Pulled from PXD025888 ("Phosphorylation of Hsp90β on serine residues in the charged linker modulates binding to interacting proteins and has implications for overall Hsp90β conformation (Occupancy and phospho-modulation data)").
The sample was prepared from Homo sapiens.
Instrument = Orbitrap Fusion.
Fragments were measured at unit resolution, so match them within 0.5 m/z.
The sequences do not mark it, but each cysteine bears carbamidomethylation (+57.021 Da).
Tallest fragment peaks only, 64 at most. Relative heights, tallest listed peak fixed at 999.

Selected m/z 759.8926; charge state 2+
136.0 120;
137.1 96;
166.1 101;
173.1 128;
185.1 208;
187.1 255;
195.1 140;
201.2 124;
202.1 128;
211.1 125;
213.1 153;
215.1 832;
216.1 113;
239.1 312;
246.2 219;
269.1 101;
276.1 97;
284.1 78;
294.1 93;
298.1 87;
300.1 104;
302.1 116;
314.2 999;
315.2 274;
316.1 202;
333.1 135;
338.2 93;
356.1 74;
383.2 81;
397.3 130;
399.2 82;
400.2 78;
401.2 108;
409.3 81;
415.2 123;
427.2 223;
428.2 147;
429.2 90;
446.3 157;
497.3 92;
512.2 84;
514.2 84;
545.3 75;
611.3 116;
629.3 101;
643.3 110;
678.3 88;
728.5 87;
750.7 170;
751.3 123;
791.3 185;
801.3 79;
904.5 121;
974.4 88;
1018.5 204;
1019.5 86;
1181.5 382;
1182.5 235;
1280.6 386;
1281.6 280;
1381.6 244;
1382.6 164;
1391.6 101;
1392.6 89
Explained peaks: 185.1 y1 +R(+10), 316.1 y2 +M, 678.3 y5 +TNF, 791.3 y6 +I, 904.5 y7 +I, 1018.5 y8 +N, 1181.5 y9 +Y, 1280.6 y10 +V, 1381.6 y11 +T, 239.1 b2 +HT, 338.2 b3 +V, 298.1 y2-H2O, 211.1 a2, 136.0 Imm-Y, 1019.5 y8 iso1, 1182.5 y9 iso1, 1281.6 y10 iso1, 1382.6 y11 iso1
Best candidate: HTVYNIITNFMR(+10) - 0.99
Elemental formula: C62[13C]6H105N15[15N]4O18S
Theoretical neutral mass: 1517.7688 Da
Precursor mass error: +1.2 ppm
Cleavages seen: 9 of 11
Protein: MMS19 nucleotide excision repair protein homolog (MMS19, Q96T76)
Neutral mass: 1517.771 Da
Stretches of unproven order: T8-F10